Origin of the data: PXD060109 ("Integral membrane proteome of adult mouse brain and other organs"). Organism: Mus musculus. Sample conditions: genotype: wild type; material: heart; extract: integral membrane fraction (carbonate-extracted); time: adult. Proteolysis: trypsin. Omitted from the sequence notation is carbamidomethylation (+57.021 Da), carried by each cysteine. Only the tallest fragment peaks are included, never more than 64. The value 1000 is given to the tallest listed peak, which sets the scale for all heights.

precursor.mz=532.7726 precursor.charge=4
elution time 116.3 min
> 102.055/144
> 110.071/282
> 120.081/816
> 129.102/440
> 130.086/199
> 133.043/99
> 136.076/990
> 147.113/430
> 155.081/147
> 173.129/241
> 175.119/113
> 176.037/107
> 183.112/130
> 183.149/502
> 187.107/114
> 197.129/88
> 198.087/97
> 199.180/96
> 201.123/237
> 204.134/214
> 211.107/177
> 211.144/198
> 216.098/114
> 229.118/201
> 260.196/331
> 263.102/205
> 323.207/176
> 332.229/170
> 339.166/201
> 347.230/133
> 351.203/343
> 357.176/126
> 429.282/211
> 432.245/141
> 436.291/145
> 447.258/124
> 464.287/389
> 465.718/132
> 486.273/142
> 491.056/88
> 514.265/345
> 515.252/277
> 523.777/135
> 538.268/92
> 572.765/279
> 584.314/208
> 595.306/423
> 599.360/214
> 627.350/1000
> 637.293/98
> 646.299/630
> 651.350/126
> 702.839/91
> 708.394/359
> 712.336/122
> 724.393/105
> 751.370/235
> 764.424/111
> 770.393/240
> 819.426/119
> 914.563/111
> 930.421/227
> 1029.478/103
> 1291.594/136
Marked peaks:
147.113	y1
204.134	y2
332.229	y3
447.258	y4
584.314	y5
770.393	y6
930.421	y7
465.718	y7^2
1029.478	y8
515.252	y8^2
572.765	y9^2
1291.594	y10
646.299	y10^2
702.839	y11^2
751.370	y12^2
211.144	b2
464.287	b5
627.350	b6
724.393	b7
129.102	y1-H2O
130.086	y1-NH3
187.107	y2-NH3
637.293	y10-H2O^2
183.149	a2
436.291	a5
155.081	PG internal
197.129	PV internal
263.102	FD internal
351.203	PGPV internal
514.265	PGPVY internal
110.071	imm(H)
120.081	imm(F)
133.043	imm(C(cam))
136.076	imm(Y)
Leading candidate: LPGPVYPIFDVCWHDKGK - 99%
PTMs: only the fixed ones; Precursor mass error: +0.1 ppm; Explained intensity: 67%; Bond coverage: 14 of 17; Protein: Tripartite motif-containing protein 72 (Trim72, Q1XH17); Protein positions: 445-462; Taxon: Mus musculus; Observed mass: 2127.061 Da; Residues whose order the peaks leave open: L1-P2, G3-V5